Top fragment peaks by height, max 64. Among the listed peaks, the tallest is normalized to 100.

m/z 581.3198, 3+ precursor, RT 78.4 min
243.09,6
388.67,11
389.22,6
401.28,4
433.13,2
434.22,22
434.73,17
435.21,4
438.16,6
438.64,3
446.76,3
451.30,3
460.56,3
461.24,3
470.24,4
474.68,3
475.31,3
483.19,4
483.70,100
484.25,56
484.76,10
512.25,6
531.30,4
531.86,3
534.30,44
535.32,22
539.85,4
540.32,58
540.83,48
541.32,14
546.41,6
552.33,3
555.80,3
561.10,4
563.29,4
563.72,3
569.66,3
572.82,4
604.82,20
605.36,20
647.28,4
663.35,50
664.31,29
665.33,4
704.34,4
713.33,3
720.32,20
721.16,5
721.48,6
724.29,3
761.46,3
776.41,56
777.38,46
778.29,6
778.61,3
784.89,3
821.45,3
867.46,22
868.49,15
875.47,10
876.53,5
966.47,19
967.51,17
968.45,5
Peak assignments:
- 388.67: y6++
- 434.22: b6++
- 483.70: b7++
- 534.30: y4
- 540.32: b8++
- 604.82: b9++
- 605.36: b4
- 663.35: y5
- 664.31: y5 isotope
- 720.32: b5
- 721.16: b5 isotope
- 776.41: y6
- 867.46: b6
- 868.49: b6 isotope
- 875.47: y7
- 876.53: y7 isotope
- 966.47: b7
Putative peptide: (tmtpro)-AAGTDFVIEPYVR
Conf.: 0.99
Other possibilities: none
Modifications: a TMTpro tag on the N-terminus
Formula: C74[13C]7H125N17[15N]2O23
Calculated mass: 1740.9371 Da
Precursor mass error: +0.3 ppm
Backbone bonds with an ion: 6 of 12
Observed mass: 1740.938 Da

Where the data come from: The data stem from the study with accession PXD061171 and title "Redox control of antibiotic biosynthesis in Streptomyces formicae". Sample origin: Streptomyces formicae. Recorded for this sample: material: whole-cell biomass; medium: SFM agar; time: 5 days growth. The enzyme used for digestion was trypsin. Spectra were acquired by CID fragmentation; the instrument was Orbitrap Eclipse. Expect fragment mass errors of up to 0.5 m/z.